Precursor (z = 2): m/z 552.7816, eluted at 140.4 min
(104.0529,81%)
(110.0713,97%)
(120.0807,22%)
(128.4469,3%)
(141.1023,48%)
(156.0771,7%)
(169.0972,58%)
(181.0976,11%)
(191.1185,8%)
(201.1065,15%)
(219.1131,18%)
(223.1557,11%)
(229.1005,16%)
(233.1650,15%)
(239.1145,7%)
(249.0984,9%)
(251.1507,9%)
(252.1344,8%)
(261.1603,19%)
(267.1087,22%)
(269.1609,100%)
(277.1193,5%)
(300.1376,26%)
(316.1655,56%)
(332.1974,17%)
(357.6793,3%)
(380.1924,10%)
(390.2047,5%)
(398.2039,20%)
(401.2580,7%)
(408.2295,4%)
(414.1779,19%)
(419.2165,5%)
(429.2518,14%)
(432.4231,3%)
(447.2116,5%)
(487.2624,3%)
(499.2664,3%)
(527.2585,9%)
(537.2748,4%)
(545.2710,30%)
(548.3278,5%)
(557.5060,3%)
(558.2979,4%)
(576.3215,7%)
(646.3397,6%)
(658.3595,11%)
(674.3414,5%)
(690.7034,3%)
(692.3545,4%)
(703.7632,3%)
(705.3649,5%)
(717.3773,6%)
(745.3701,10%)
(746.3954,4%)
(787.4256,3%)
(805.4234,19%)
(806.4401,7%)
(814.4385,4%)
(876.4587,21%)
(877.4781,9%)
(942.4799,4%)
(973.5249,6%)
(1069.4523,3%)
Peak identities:
- y2 +HI, 269.1609
- y3 +E, 398.2039
- y4 +F, 545.2710
- y5 +I, 658.3595
- y6 +F, 805.4234
- y7 +A, 876.4587
- y8 +P, 973.5249
- y8++, 487.2624
- b2 +MP, 229.1005
- b3 +A, 300.1376
- b4 +F, 447.2116
- y2-H2O, 251.1507
- y3-H2O, 380.1924
- y4-H2O, 527.2585
- a2, 201.1065
- internal PA-CO, 141.1023
- internal PA, 169.0972
- internal AF-CO, 191.1185
- internal AF, 219.1131
- internal FI-CO, 233.1650
- internal EH-CO, 239.1145
- internal EH-H2O, 249.0984
- internal FI, 261.1603
- internal EH, 267.1087
- internal FE, 277.1193
- internal PAF, 316.1655
- internal AFI, 332.1974
- internal IFE, 390.2047
- internal FIF, 408.2295
- internal FEH, 414.1779
- internal PAFI, 429.2518
- internal FIFE, 537.2748
- internal PAFIF, 576.3215
- internal PAFIFE, 705.3649
- imm M, 104.0529
- imm H, 110.0713
- imm F, 120.0807
Match: MPAFIFEHI
How sure: firm
Alternative assignments: none close
Modified residues: none
Theoretical neutral mass: 1103.5474 Da
Precursor error: +1.1 ppm
Bonds covered: 7 of 8
Protein match: Syntenin-1 (SDCBP, O00560)
Protein positions: 270-278
Observed mass: 1103.549 Da

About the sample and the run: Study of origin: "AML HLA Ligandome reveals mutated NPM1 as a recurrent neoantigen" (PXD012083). The sample analysed here came from Homo sapiens. Sample details: material: peripheral blood mononuclear cells; clinical group: acute myeloid leukemia; extract: HLA-bound peptides (immunoprecipitation). The peptides were not produced by a protease digestion step. MS/MS fragmentation: HCD.